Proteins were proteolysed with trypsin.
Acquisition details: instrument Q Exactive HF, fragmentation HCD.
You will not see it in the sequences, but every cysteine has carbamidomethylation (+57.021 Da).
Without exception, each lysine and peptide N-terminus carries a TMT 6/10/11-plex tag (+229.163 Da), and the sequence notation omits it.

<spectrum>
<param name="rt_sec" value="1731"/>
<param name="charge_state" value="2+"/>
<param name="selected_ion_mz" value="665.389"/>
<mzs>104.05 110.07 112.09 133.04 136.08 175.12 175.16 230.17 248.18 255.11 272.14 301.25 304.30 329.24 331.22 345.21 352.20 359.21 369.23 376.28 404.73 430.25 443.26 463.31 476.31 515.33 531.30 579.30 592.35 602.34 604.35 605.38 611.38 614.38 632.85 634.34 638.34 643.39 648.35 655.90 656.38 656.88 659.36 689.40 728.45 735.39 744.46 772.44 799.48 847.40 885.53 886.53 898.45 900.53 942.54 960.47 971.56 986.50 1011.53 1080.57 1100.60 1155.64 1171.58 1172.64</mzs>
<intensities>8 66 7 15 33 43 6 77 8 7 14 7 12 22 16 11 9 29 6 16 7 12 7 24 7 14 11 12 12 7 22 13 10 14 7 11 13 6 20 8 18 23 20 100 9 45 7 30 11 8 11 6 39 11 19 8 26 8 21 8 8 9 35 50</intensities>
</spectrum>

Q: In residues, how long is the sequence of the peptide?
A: Residue count: 11.

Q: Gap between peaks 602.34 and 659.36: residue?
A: The observed gap, 57.02, agrees with the residue mass of glycine (G), 57.02.

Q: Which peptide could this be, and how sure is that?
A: EATAGIIGVNR (0.99)

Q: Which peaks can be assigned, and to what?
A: 230.17 intact tag, 175.12 y1, 772.44 b6, 359.21 b1, 971.56 y10, 656.88 p-17(2+), 659.36 b5, 942.54 b8, 656.38 p-18(2+), 331.22 a1, 272.14 y2-17, 430.25 b2, 885.53 b7, 900.53 y9, 799.48 y8, 531.30 b3, 728.45 y7, 1155.64 b10, 602.34 b4, 112.09 Imm-R-17

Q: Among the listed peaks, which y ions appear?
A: y1, y7, y8, y9 and y10.

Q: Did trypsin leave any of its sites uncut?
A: Zero.

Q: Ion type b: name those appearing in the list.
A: b1, b2, b3, b4, b5, b6, b7, b8 and b10.

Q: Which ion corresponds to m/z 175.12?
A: That's y1 at m/z 175.12, in other words the last residue (R), charge 1+.